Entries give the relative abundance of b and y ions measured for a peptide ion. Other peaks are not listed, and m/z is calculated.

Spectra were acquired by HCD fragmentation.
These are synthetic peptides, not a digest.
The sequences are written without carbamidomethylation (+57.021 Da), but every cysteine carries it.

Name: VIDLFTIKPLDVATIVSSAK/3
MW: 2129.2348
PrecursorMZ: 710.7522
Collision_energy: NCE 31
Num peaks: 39
147.113 70 y1
213.160 579 b2
218.150 70 y2
305.182 110 y3
328.187 999 b3
353.211 10 y7(2+)
392.214 280 y4
441.271 130 b4
491.282 340 y5
588.339 50 b5
600.845 110 y12(2+)
604.366 180 y6
628.368 20 b11(2+)
664.893 380 y13(2+)
689.387 50 b6
705.414 390 y7
721.435 50 y14(2+)
763.945 20 b14(2+)
771.959 180 y15(2+)
776.451 320 y8
802.471 20 b7
820.487 10 b15(2+)
845.493 400 y16(2+)
875.520 140 y9
902.035 130 y17(2+)
930.566 10 b8
959.548 699 y18(2+)
990.547 120 y10
992.572 10 b19(2+)
1016.090 100 y19(2+)
1027.619 10 b9
1103.631 50 y11
1200.683 879 y12
1255.730 70 b11
1328.778 140 y13
1354.798 10 b12
1441.862 30 y14
1526.883 10 b14
1542.910 20 y15

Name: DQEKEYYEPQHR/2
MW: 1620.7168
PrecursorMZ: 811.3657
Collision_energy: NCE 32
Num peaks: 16
175.119 270 y1
244.093 509 b2
312.178 100 y2
373.135 220 b3
537.289 999 y4
625.302 260 y9(2+)
630.273 220 b5
666.332 230 y5
689.823 80 y10(2+)
753.852 140 y11(2+)
793.336 100 b6
829.395 509 y6
992.458 839 y7
1121.501 719 y8
1249.596 250 y9
1378.639 130 y10

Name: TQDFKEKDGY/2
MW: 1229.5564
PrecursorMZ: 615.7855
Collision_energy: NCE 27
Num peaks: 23
182.081 110 y1
230.114 589 b2
239.103 100 y2
345.140 340 b3
354.130 50 y3
439.224 20 b7(2+)
443.719 50 y7(2+)
482.225 170 y4
492.209 90 b4
496.738 210 b8(2+)
501.232 160 y8(2+)
525.249 140 b9(2+)
565.262 200 y9(2+)
611.267 270 y5
620.304 20 b5
739.362 270 y6
749.346 100 b6
877.441 90 b7
886.430 380 y7
992.468 90 b8
1001.457 999 y8
1049.490 30 b9
1129.516 20 y9

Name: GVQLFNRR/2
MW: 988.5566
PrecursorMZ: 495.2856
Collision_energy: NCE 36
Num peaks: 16
157.097 565 b2
175.119 999 y1
285.156 879 b3
296.669 54 y4(2+)
331.220 65 y2
353.211 185 y5(2+)
398.240 109 b4
408.230 130 b7(2+)
417.241 413 y6(2+)
445.263 98 y3
466.775 130 y7(2+)
592.331 163 y4
659.351 152 b6
705.415 195 y5
815.452 109 b7
833.474 673 y6

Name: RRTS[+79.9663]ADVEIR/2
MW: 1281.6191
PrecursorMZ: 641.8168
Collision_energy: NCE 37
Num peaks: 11
175.119 509 y1
288.203 999 y2
313.210 70 b2
384.163 60 b6(2+)
417.246 40 y3
433.698 20 b7(2+)
498.219 60 b8(2+)
516.314 579 y4
702.378 80 y6
767.320 140 b6
995.431 120 b8

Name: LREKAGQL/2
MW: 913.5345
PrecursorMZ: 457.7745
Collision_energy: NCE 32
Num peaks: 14
132.102 120 y1
260.160 40 y2
270.192 110 b2
299.687 30 b5(2+)
328.198 110 b6(2+)
392.227 100 b7(2+)
399.235 140 b3
401.233 999 y7(2+)
527.330 190 b4
598.367 220 b5
645.357 50 y6
655.389 320 b6
783.447 130 b7
801.458 110 y7